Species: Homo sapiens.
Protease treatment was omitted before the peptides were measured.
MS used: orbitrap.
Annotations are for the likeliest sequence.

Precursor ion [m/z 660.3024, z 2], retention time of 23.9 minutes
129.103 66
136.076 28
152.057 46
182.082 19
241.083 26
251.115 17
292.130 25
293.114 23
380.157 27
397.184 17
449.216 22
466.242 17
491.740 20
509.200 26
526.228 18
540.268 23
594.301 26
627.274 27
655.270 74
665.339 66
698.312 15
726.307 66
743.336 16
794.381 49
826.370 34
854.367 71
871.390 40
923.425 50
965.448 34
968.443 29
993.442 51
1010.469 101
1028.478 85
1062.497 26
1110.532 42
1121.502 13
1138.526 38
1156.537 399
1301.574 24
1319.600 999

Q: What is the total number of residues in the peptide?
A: The peptide has 10 residues.

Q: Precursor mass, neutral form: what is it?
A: By the relation M = (m/z − 1.00728) × 2, M is 1318.590 Da.

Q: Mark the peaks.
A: 182.082 y(1) +Y | 466.242 y(3) +RQ | 594.301 y(4) +Q | 665.339 y(5) +A | 794.381 y(6) +E | 923.425 y(7) +E | 540.268 y(8)++ +R | 241.083 b(2) +[-17.0265]-QE | 397.184 b(3) +R | 526.228 b(4) +E | 655.270 b(5) +E | 726.307 b(6) +A | 854.367 b(7) +Q | 1010.469 b(8) +R | 1138.526 b(9) +Q | 292.130 y(2)-H2O | 293.114 y(2)-NH3 | 449.216 y(3)-NH3 | 1062.497 y(8)-NH3 | 380.157 b(3)-NH3 | 509.200 b(4)-NH3 | 993.442 b(8)-NH3 | 1121.502 b(9)-NH3 | 627.274 a(5) | 698.312 a(6) | 826.370 a(7) | 1110.532 a(9) | 1319.600 precursor | 136.076 Imm-Y

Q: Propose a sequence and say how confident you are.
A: [-17.0265]-QEREEAQRQY
Probability correct: 99%

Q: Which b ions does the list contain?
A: b2, b3, b4, b5, b6, b7, b8 and b9.

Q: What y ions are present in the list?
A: y1, y3, y4, y5, y6, y7 and y8.

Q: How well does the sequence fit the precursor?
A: Since the calculated m/z is 660.3024, the error works out to 0.0 ppm.

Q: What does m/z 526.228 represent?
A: The annotation at m/z 526.228 is b(4), which stands for the first 4 residues (QERE), charge 1+.